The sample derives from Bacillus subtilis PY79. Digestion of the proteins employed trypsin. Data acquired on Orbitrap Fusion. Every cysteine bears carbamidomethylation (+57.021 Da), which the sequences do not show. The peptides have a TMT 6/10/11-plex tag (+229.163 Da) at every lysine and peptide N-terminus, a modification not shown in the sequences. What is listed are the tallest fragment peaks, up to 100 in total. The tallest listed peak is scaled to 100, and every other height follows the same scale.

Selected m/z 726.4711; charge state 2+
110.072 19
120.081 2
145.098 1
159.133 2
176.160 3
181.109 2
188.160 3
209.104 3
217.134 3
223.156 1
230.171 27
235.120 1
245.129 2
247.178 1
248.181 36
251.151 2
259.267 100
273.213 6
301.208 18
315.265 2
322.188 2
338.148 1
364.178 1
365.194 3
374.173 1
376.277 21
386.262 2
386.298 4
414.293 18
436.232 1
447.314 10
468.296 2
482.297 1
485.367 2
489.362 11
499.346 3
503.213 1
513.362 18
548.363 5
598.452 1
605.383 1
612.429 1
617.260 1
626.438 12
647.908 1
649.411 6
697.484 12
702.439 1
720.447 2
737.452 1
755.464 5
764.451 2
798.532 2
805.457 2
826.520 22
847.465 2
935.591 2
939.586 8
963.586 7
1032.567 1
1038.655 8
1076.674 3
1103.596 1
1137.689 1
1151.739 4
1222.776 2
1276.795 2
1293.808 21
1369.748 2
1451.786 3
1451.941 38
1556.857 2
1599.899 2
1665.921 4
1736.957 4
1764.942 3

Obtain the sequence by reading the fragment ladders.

The precursor at m/z 726.4711, charge 2+, has a neutral mass of 1450.928 Da.

y ladder, starting at 19.018 for water plus a proton, read from the C-terminus:
y1 376.277: +357.259 = K(+229.16)
y2 489.362: +113.085 = L/I
y4 755.464: +266.102 = perhaps E + H (order unknown)
y6 939.586: +184.122 = perhaps A + L/I (order unknown)
y7 1038.655: +99.069 = V
y8 1151.739: +113.084 = L/I
From the last y ion to the intact peptide (MH+): 300.20 = A with the terminal +229.16

Reading from the N-terminal end, the b series starts at a proton (1.007):
b1 301.208: +300.201 = A with the terminal +229.16
b2 414.293: +113.085 = L/I
b3 513.362: +99.069 = V
b5 697.484: +184.122 = perhaps A + L/I (order unknown)
b6 826.520: +129.036 = E
b7 963.586: +137.066 = H
b8 1076.674: +113.088 = L/I
Interval from the last b ion to the full peptide (MH+ less H2O): 357.25 = K(+229.16)

What the steps support is ALV[184.122 Da]EHLK; they leave the rest open. L stands for leucine or isoleucine, which have the same mass.

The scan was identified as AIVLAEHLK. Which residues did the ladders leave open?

184.122 Da is LA, whose residues add up to 184.121.
The whole peptide comes to 1450.928 Da, against 1450.928 measured.

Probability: 0.99
Labelled peaks:
110.072 imm H
230.171 whole tag
273.213 a1
301.208 b1
338.148 internal-AEH
376.277 y1
386.298 a2
414.293 b2
482.297 b7++
485.367 a3
489.362 y2
513.362 b3
697.484 b5
737.452 y4-H2O
755.464 y4
798.532 a6
826.520 b6
935.591 a7
939.586 y6
963.586 b7
1038.655 y7
1076.674 b8
1151.739 y8
1451.941 precursor